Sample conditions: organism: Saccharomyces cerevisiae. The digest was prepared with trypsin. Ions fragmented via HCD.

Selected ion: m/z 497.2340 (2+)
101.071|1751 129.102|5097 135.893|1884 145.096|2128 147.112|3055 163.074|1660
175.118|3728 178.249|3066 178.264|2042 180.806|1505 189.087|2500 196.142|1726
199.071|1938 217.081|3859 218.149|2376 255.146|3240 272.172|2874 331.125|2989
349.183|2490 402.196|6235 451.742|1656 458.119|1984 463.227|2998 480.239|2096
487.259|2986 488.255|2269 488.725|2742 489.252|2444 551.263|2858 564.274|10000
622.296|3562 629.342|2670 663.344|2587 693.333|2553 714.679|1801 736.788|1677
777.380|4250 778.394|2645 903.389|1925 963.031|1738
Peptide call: TDNVTNSSR
Assignment confidence: 0.99
Chemical formula: C37H64N14O18 | Calculated mass: 992.4523 Da | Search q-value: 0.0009
Marked peaks: {"175.118": "y1", "349.183": "y3", "463.227": "y4", "564.274": "y5", "663.344": "y6", "777.380": "y7", "217.081": "b2", "331.125": "b3", "199.071": "b2-18", "189.087": "a2", "488.725": "p-17^2", "402.196": "internal-VTNS"}